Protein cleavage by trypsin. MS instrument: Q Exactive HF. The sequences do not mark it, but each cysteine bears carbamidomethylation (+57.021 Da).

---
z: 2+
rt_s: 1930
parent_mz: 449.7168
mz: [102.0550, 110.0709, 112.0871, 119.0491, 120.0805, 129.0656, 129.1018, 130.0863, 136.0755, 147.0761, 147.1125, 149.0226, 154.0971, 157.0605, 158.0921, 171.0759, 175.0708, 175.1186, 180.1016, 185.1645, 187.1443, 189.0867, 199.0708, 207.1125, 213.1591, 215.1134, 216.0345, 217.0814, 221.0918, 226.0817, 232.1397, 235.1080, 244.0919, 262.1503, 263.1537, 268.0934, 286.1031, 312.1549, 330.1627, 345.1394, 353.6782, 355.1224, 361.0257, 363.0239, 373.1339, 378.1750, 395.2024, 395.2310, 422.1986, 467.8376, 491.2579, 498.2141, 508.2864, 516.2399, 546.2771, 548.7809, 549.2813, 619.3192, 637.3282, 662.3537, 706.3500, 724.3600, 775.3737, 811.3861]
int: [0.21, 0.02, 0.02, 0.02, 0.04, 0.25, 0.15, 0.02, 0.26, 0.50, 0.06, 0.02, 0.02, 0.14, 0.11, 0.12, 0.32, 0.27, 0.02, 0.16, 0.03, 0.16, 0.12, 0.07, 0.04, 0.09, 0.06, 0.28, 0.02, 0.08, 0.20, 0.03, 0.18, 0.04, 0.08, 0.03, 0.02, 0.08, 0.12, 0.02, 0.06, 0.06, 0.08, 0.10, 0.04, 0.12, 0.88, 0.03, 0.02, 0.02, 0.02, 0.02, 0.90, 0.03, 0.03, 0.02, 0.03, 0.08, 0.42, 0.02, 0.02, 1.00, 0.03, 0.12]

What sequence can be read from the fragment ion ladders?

The precursor sits at m/z 449.7168 with charge 2+, so the neutral mass is 897.419 Da.

The y series goes from the C-terminus, and its starting value is water plus a proton (19.018):
y1 175.1186: +156.1008 = R
y2 232.1397: +57.0211 = G
y3 395.2024: +163.0627 = Y
y4 508.2864: +113.0840 = L/I
y5 637.3282: +129.0418 = E
y6 724.3600: +87.0318 = S
y7 811.3861: +87.0261 = S
Gap from the last y ion to MH+: 87.04 = S

The peptide in the match is SSSEIYGR, at 897.419 Da by calculation. Note that the steps do not separate L from I.

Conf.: very strong, 99%
Interpreted peaks:
724.36 → y6
508.29 → y4
395.20 → y3
147.08 → a2
637.33 → y5
175.07 → b2
217.08 → internal SE
175.12 → y1
136.08 → Imm-Y
102.06 → Imm-E
232.14 → y2
244.09 → b3-H2O
189.09 → internal SE-CO
157.06 → b2-H2O
378.18 → y3-NH3
330.16 → internal SEI
811.39 → y7
199.07 → internal SE-H2O
158.09 → y1-NH3
215.11 → y2-NH3
312.15 → internal SEI-H2O
619.32 → y5-H2O
353.68 → y6-H2O 2+
373.13 → b4-H2O
706.35 → y6-H2O
112.09 → Imm-R-NH3
491.26 → y4-NH3
221.09 → internal YG